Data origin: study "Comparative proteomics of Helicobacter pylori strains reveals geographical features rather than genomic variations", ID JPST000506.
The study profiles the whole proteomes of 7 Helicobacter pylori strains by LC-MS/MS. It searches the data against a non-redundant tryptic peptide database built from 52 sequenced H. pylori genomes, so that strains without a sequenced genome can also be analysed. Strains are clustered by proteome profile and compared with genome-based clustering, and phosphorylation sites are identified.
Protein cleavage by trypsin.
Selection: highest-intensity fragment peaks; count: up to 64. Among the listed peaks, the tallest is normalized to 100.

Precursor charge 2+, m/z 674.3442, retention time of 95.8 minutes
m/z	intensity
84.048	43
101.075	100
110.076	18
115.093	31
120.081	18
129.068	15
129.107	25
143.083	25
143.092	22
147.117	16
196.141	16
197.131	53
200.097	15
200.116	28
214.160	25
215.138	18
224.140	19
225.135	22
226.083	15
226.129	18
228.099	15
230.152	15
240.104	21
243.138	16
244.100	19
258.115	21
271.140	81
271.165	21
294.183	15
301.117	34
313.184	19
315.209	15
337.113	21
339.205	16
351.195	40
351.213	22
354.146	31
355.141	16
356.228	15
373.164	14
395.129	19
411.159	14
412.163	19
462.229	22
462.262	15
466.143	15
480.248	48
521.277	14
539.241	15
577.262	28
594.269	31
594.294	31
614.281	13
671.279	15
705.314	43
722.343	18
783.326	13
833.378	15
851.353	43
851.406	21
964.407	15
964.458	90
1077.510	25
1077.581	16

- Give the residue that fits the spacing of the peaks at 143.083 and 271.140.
  Measured gap 128.057 versus residue mass 128.059: a match to glutamine (Q).

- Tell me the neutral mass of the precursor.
  Evaluating 2 × (m/z − 1.00728) gives 1346.674 Da.

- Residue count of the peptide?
  Number of residues: 12.

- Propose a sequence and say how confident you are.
  AAQILEQNEGFK (99%)

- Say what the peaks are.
  294.183 = y2; 480.248 = y4; 594.294 = y5; 722.343 = y6; 851.406 = y7; 964.458 = y8; 1077.581 = y9; 143.083 = b2; 271.140 = b3; 462.229 = y4-H2O; 577.262 = y5-NH3; 705.314 = y6-NH3; 833.378 = y7-H2O; 301.117 = int(NEG); 120.081 = imm. F

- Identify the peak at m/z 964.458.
  It is y8 at m/z 964.458: the last 8 residues (LEQNEGFK), charge 1+.

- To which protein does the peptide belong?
  Lipid-A-disaccharide synthase (lpxB, Q9ZKY2, Helicobacter pylori), residues 188 to 199.